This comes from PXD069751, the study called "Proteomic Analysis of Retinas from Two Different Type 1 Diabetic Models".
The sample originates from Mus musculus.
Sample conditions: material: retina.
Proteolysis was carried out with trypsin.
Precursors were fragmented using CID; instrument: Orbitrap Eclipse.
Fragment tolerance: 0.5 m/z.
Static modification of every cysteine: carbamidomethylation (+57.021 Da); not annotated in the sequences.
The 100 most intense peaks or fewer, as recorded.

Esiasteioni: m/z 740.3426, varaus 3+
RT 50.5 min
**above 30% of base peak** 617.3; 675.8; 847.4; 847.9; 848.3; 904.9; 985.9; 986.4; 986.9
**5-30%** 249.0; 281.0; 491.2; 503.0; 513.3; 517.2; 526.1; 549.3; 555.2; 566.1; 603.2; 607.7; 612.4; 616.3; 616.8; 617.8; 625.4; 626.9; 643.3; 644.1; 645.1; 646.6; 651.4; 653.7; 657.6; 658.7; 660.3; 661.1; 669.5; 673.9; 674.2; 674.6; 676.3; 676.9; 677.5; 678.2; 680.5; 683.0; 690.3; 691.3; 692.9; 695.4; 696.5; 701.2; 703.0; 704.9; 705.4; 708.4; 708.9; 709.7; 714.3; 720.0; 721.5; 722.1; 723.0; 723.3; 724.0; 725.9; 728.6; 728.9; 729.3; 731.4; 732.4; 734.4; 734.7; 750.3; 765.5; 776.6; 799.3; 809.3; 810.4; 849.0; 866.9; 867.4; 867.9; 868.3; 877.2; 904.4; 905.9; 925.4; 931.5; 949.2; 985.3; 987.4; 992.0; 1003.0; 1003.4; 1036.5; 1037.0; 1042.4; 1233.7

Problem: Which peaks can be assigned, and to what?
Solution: y14++ = 847.4; y16++ = 986.4; y15++ = 904.9; y11++ = 675.8; b4 = 526.1; y6 = 734.4; b2 = 249.0; y17++ = 1036.5; y8++ = 513.3; y4 = 491.2

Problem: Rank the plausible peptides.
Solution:
  FTYNPMDPLDYKDQSAWK: 99%